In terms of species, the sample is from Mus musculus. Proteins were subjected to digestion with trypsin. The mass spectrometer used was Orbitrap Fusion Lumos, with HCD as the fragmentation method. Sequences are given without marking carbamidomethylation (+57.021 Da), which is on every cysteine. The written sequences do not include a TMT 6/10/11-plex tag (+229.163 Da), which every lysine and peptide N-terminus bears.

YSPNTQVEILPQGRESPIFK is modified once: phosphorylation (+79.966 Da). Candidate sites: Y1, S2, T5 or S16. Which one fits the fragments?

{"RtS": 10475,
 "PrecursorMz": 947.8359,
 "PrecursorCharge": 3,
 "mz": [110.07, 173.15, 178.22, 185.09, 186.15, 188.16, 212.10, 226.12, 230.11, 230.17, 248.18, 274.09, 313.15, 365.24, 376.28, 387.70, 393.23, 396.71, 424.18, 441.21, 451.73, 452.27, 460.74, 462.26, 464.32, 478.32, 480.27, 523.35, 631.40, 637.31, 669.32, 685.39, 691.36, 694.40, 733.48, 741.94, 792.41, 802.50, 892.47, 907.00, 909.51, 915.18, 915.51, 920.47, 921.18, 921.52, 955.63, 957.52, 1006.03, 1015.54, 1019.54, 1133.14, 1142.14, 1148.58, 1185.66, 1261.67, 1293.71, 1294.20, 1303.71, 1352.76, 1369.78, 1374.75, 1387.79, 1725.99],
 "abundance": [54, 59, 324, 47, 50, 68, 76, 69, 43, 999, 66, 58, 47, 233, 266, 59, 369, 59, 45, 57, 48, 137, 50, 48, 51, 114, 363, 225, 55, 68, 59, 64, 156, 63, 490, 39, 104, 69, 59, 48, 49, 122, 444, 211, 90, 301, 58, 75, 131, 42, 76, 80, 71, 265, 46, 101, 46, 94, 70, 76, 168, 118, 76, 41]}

The signal assigned to b6 at 920.47, b8 at 1148.58 and b10 at 1374.75 is compatible with S16 and not with T5. A fit to b2 at 480.27, b6 at 920.47 and b8 at 1148.58 is obtained with S16 and not with S2. What is seen for b1 at 393.23, b2 at 480.27 and b8 at 1148.58 fits S16 and does not fit Y1. The site is S16: YSPNTQVEILPQGRES[+79.9663]PIFK.

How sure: confident, 99%
Fragment annotation: 230.17: whole tag | 733.48: y4 | 393.23: b1 | 480.27: b2 | 376.28: y1 | 1148.58: b8 | 365.24: a1 | 523.35: y2 | 920.47: b6 | 1369.78: y10-H3PO4 | 691.36: b4 | 452.27: a2 | 1006.03: b16-H3PO4²⁺ | 915.18: precursor-H3PO4³⁺ | 1374.75: b10 | 792.41: b5 | 1261.67: b9 | 1019.54: b7 | 212.10: int. PN | 802.50: y5-H3PO4 | 226.12: int. PQ | 685.39: y10-H3PO4²⁺ | 669.32: int. PNTQVE | 892.47: a6 | 441.21: int. PNTQ | 907.00: b14²⁺ | 462.26: b2-H2O | 313.15: int. PNT | 185.09: int. SP | 230.11: int. TQ | 741.94: y11-H3PO4²⁺